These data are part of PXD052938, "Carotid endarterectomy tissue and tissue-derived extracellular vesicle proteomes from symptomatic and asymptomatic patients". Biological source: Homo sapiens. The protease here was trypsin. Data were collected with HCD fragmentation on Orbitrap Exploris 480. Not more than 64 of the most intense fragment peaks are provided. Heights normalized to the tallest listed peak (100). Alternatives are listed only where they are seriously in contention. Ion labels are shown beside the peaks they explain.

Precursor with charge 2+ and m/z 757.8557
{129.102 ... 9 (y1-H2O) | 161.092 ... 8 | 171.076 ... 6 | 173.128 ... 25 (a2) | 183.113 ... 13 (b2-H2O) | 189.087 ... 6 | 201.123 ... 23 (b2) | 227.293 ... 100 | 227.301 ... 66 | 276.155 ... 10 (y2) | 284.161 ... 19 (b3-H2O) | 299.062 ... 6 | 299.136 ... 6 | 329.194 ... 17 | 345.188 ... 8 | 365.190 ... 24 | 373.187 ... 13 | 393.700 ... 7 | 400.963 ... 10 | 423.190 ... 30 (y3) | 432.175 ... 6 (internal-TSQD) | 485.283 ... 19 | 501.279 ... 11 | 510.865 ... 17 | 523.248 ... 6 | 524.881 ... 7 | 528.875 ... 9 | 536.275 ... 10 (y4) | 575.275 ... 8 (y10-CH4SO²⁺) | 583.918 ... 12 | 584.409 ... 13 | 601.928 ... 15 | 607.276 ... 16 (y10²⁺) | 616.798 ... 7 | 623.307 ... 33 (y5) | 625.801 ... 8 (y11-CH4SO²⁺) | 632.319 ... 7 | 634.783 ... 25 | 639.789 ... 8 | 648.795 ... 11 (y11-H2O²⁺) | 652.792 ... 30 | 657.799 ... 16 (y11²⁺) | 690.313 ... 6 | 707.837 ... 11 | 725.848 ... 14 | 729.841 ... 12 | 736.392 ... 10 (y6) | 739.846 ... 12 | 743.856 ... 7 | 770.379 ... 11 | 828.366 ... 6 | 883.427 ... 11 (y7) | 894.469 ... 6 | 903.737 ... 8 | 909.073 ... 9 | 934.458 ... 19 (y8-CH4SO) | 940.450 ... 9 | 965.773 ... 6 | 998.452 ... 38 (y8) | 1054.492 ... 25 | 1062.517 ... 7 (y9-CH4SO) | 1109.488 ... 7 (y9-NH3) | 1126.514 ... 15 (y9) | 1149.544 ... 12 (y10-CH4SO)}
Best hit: VTTSQDM[Oxidation]LSIM[Oxidation]EK (99%)
PTMs: oxidation on M7 and oxidation on M11; Formula: C61H107N15O25S2; Monoisotopic mass: 1513.7004 Da; Error: -2.3 ppm; Intensity explained: 37%; Bond coverage: 10 of 12; Protein's organism: Homo sapiens; Neutral mass: 1513.697 Da